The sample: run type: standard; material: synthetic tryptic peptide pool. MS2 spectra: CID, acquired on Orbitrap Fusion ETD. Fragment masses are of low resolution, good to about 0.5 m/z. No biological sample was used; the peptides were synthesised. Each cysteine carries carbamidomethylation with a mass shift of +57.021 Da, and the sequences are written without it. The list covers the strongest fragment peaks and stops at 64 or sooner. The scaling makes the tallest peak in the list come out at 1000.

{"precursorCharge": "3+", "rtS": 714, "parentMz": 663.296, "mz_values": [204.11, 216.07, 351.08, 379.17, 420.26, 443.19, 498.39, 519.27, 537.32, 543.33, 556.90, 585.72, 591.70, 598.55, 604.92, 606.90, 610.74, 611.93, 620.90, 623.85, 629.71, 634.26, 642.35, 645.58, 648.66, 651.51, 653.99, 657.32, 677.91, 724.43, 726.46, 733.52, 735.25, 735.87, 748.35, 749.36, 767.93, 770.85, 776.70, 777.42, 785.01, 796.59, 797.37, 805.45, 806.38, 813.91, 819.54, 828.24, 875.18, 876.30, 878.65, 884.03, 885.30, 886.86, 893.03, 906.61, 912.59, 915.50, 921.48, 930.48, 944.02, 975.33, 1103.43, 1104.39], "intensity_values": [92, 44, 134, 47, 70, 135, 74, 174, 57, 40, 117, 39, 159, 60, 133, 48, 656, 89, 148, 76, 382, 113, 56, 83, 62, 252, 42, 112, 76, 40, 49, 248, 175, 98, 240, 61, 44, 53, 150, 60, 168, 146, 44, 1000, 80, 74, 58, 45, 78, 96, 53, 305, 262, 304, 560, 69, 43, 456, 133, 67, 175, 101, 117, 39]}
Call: TGGYGSHSEVQHNDVSEGK [0.99]
Mods: none; Molecular formula: C81H122N26O33; Intensity explained: 77%; Bond coverage: 15 of 18; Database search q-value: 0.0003; Measured neutral mass: 1986.866 Da; Stretches of unproven order: G5-S6, H7-E9
Peak identities:
| m/z | ion |
|---|---|
| 204.11 | y2 |
| 420.26 | y4 |
| 519.27 | y5 |
| 634.26 | y6 |
| 748.35 | y7 |
| 885.30 | y8 |
| 443.19 | y8++ |
| 556.90 | y10++ |
| 733.52 | y13++ |
| 805.45 | y15++ |
| 886.86 | y16++ |
| 591.70 | y16+++ |
| 915.50 | y17++ |
| 610.74 | y17+++ |
| 944.02 | y18++ |
| 629.71 | y18+++ |
| 216.07 | b3 |
| 379.17 | b4 |
| 876.30 | b9 |
| 975.33 | b10 |
| 1103.43 | b11 |
| 620.90 | b12++ |
| 677.91 | b13++ |
| 735.25 | b14++ |
| 785.01 | b15++ |
| 828.24 | b16++ |
| 893.03 | b17++ |
| 921.48 | b18++ |
| 796.59 | y15-H2O++ |
| 642.35 | b7-H2O |
| 884.03 | b17-H2O++ |
| 351.08 | a4 |
| 657.32 | precursor-H2O+++ |
| 749.36 | y7 isotope |
| 1104.39 | b11 isotope |